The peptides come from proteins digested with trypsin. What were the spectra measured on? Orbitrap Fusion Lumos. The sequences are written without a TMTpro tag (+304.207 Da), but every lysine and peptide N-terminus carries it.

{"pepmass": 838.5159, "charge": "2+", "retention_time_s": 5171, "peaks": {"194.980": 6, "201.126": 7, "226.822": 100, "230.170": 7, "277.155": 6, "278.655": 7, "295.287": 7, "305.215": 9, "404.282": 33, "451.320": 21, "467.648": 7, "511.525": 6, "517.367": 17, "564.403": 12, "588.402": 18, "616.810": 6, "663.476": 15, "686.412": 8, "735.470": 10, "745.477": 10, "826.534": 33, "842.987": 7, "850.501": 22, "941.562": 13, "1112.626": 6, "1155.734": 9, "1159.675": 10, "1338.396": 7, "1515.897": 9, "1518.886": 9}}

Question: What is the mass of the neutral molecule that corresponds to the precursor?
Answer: It comes to 1675.017 Da, via (m/z − 1.00728) × 2.

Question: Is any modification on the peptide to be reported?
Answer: Yes, the peptide carries deamidation on N5.

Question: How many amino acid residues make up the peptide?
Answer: Its length is 9 residues.

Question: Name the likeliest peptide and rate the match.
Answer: VLAFN(deam)YVLK (0.99)

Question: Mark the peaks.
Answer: [(826.534, "y4"), (404.282, "b1"), (850.501, "b5"), (451.320, "y1"), (588.402, "b3"), (517.367, "b2"), (663.476, "y3"), (941.562, "y5"), (564.403, "y2"), (735.470, "b4"), (1159.675, "y7"), (305.215, "intact tag"), (1112.626, "b7")]

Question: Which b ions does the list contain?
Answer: b1, b2, b3, b4, b5 and b7.

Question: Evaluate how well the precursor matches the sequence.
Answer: Expected m/z 838.5176; deviation -2.0 ppm.

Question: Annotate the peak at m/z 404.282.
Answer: At m/z 404.282 the ion is b1, which denotes the first residue (V), charge 1+.